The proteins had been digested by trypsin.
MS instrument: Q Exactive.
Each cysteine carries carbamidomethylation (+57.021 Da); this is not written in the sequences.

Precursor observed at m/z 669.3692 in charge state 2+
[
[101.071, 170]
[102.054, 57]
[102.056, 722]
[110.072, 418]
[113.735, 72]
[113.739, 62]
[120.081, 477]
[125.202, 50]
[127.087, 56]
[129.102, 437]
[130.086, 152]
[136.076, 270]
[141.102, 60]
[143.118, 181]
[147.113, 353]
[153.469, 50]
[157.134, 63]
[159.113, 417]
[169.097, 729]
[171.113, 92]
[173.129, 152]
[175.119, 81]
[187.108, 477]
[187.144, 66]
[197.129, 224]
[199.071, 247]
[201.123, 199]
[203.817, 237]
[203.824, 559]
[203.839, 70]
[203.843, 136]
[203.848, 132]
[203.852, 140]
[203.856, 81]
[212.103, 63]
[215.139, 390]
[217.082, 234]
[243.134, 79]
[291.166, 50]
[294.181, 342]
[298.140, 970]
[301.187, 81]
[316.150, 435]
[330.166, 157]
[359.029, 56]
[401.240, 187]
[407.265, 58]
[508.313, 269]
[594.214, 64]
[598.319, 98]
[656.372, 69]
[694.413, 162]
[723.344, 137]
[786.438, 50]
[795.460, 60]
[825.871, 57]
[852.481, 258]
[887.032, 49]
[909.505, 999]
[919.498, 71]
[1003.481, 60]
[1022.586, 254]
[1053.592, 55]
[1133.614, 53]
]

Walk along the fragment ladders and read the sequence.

Converting the precursor at m/z 669.3692 (2+) to neutral mass gives 1336.724 Da.

y fragments, read from the C-terminus, starting with one water and one proton (19.018):
y1 147.113: +128.095 = K
y2 294.181: +147.068 = F
y3 407.265: +113.084 = L/I
y4 508.313: +101.048 = T
y6 694.413: +186.100 = tentatively S + V, order unknown
y7 795.460: +101.047 = T
y8 852.481: +57.021 = G
y9 909.505: +57.024 = G
y10 1022.586: +113.081 = L/I
The last y ion falls 315.15 short of MH+, which corresponds to a stretch of undetermined residues

b ions, from the N-terminus, starting at a proton (1.007):
b2 187.108: +186.101 = tentatively S + V, order unknown
b3 316.150: +129.042 = E

These steps get as far as [186.101 Da]ELGGT[186.100 Da]TLFK, leaving the gaps open. L = Leu or Ile.

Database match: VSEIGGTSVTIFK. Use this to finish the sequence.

186.101 Da is VS, whose residues add up to 186.100.
186.100 Da is SV, whose residues add up to 186.100.
Whole peptide: calculated 1336.724 Da, measured 1336.724.

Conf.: 99%
Peaks accounted for: 102.06 (immonium E) | 120.08 (immonium F) | 129.10 (y1-18) | 130.09 (y1-17) | 143.12 (IG-28 internal) | 147.11 (y1) | 159.11 (a2) | 169.10 (b2-18) | 171.11 (IG internal) | 173.13 (VT-28 internal) | 187.11 (b2) | 187.14 (TI-28 internal) | 197.13 (TI-18 internal) | 199.07 (SE-18 internal) | 201.12 (VT internal) | 215.14 (TI internal) | 217.08 (SE internal) | 243.13 (EI internal) | 294.18 (y2) | 298.14 (b3-18) | 316.15 (b3) | 330.17 (SEI internal) | 401.24 (SVTI internal) | 407.27 (y3) | 508.31 (y4) | 694.41 (y6) | 795.46 (y7) | 852.48 (y8) | 909.51 (y9) | 1022.59 (y10) | 1133.61 (y11-18)